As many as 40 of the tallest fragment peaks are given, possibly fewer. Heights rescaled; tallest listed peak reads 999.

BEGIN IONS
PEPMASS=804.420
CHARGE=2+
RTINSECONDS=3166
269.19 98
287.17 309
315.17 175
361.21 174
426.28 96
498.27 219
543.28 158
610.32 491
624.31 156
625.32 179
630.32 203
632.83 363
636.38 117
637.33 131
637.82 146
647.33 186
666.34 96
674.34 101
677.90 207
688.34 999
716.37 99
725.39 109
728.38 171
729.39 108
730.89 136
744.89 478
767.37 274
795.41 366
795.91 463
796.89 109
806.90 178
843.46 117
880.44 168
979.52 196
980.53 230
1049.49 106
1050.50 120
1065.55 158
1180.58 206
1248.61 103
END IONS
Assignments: 361.21 -> y_3+ +QLT, 498.27 -> y_4+ +H, 728.38 -> y_6+ +VM, 1065.55 -> y_9+ +SHL, 1180.58 -> y_10+ +D, 647.33 -> y_11++ +L, 725.39 -> y_13++ +GV, 315.17 -> b_4+, 543.28 -> b_6+ +LD, 630.32 -> b_7+ +S, 767.37 -> b_8+ +H, 880.44 -> b_9+ +L, 979.52 -> b_10+ +V, 624.31 -> b_12++ +MH, 688.34 -> b_13++ +Q, 744.89 -> b_14++ +L, 716.37 -> y_13-H2O++, 287.17 -> a_4+, 795.41 -> precursor-H2O++, 795.91 -> precursor-NH3++
Top hit: TGGVLDSHLVMHQLT
Confidence in the match: secure, 99%
Chemical formula: C69H114N20O22S
Calculated mass: 1606.8137 Da
Matched intensity: 62%
Stretches of unproven order: T1-G2, G3-V4

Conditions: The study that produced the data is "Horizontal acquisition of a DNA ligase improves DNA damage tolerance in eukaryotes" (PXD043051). Species sampled: Adineta vaga. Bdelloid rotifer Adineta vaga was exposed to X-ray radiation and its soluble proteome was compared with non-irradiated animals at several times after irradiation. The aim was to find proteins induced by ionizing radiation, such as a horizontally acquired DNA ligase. Sample details: material: whole animal soluble protein extract. Proteins were proteolysed with trypsin. MS/MS acquired on timsTOF Pro.